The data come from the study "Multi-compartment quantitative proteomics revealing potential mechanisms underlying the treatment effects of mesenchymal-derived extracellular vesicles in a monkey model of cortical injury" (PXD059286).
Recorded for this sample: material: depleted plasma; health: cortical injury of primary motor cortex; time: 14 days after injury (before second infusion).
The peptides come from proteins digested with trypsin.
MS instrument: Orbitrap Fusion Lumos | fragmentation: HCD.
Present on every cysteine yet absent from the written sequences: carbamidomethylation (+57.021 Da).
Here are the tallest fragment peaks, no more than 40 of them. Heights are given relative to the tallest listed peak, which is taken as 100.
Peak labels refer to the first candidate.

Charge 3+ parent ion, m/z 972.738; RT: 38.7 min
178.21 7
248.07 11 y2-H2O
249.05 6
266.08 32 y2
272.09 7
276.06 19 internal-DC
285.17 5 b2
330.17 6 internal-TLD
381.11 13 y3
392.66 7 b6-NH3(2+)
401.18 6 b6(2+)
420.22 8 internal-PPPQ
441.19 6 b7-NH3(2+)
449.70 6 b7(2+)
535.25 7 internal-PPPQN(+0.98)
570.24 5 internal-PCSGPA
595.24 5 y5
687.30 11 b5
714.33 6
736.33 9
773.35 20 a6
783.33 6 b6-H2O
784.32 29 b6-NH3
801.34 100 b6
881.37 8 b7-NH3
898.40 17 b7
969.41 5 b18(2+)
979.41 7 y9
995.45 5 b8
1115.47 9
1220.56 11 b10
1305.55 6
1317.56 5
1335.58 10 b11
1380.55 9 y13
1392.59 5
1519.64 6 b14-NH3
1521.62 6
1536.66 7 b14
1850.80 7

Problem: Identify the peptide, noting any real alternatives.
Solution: QRQCNNPPPQN(+0.98)GGSPCSGPASETLDCS (prob. 98%)

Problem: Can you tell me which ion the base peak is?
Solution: It is b6 at m/z 801.34: the first 6 residues (QRQCNN), charge 1+.